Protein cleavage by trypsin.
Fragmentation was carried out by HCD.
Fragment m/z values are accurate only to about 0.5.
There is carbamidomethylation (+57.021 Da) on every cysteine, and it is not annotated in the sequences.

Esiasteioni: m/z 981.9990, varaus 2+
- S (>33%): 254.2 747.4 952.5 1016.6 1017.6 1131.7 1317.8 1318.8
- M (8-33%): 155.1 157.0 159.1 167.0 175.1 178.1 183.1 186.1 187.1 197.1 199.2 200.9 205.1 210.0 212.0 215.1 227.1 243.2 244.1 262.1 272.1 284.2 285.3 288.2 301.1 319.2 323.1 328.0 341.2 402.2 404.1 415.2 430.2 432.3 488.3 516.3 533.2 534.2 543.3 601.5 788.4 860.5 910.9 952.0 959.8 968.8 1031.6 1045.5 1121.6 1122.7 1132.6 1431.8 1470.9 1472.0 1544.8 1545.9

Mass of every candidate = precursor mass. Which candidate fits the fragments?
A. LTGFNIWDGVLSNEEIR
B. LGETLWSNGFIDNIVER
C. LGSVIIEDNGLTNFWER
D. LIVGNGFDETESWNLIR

The answer is A. How many b and y ions match? 12 for A, 2 for B, 2 for C and 4 for D.

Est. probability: 99%
Peaks accounted for:
m/z 159.1: W immonium
m/z 175.1: y1
m/z 215.1: b2
m/z 254.2: b3-H2O
m/z 272.1: b3
m/z 288.2: y2
m/z 516.3: b5-NH3
m/z 533.2: b5
m/z 747.4: y6
m/z 860.5: y7
m/z 1016.6: y9
m/z 1017.6: y9 isotope
m/z 1131.7: y10
m/z 1132.6: y10 isotope
m/z 1317.8: y11
m/z 1318.8: y11 isotope
m/z 1544.8: y13
m/z 1545.9: y13 isotope